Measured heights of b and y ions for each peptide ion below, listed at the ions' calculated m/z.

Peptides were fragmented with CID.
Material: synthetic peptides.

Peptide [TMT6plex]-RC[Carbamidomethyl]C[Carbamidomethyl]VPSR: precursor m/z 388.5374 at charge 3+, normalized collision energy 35
- 805.401 | 20 "b4";
- 778.333 | 40 "y6";
- 706.333 | 10 "b3";
- 618.303 | 70 "y5";
- 546.302 | 110 "b2";
- 495.247 | 579 "b6^2+";
- 458.272 | 170 "y4";
- 451.731 | 90 "b5^2+";
- 403.204 | 240 "b4^2+";
- 389.670 | 10 "y6^2+";
- 359.204 | 999 "y3";
- 353.670 | 210 "b3^2+";
- 309.655 | 70 "y5^2+";
- 273.655 | 140 "b2^2+";
- 262.151 | 50 "y2";
- 229.640 | 40 "y4^2+";
- 193.639 | 60 "b1^2+";
- 180.106 | 50 "y3^2+";
- 175.119 | 320 "y1";
- 131.579 | 50 "y2^2+"

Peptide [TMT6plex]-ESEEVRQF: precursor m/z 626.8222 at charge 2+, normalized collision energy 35
- 959.500 | 30 "b6";
- 894.432 | 200 "y7";
- 807.400 | 30 "y6";
- 803.398 | 220 "b5";
- 704.330 | 999 "b4";
- 678.357 | 140 "y5";
- 575.287 | 240 "b3";
- 549.314 | 879 "y4";
- 544.283 | 490 "b7^2+";
- 480.253 | 659 "b6^2+";
- 450.246 | 40 "y3";
- 447.719 | 10 "y7^2+";
- 446.245 | 50 "b2";
- 359.213 | 110 "b1";
- 294.145 | 30 "y2"

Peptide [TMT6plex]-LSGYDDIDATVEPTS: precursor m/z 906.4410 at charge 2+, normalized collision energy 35
- 1508.732 | 999 "b12";
- 1382.596 | 10 "y13";
- 1379.689 | 739 "b11";
- 1280.621 | 140 "b10";
- 1179.573 | 240 "b9";
- 1108.536 | 50 "b8";
- 993.509 | 150 "b7";
- 880.425 | 30 "b6";
- 819.373 | 110 "y8";
- 765.398 | 10 "b5";
- 704.346 | 70 "y7";
- 650.371 | 20 "b4";
- 633.309 | 120 "y6";
- 532.261 | 30 "y5";
- 487.308 | 10 "b3";
- 433.193 | 300 "y4";
- 430.286 | 10 "b2";
- 343.254 | 20 "b1";
- 304.150 | 350 "y3"

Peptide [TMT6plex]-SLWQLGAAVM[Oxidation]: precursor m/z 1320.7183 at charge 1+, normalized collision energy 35
- 1155.672 | 999 "b9";
- 1056.604 | 819 "b8";
- 985.567 | 529 "b7";
- 914.530 | 240 "b6";
- 891.439 | 20 "y8";
- 857.508 | 370 "b5";
- 744.424 | 310 "b4";
- 616.366 | 90 "b3";
- 430.286 | 30 "b2"

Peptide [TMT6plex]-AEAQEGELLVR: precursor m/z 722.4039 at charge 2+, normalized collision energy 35
- 1269.689 | 350 "b10";
- 1170.620 | 380 "b9";
- 1143.600 | 320 "y10";
- 1057.536 | 380 "b8";
- 1014.558 | 579 "y9";
- 944.452 | 999 "b7";
- 943.521 | 220 "y8";
- 815.410 | 250 "b6";
- 758.388 | 689 "b5";
- 686.420 | 779 "y6";
- 629.398 | 410 "y5";
- 572.304 | 20 "y10^2+";
- 501.287 | 320 "b3";
- 500.355 | 679 "y4";
- 430.250 | 460 "b2";
- 408.235 | 50 "y7^2+";
- 387.271 | 40 "y3";
- 315.203 | 10 "y5^2+";
- 301.207 | 240 "b1";
- 274.187 | 30 "y2"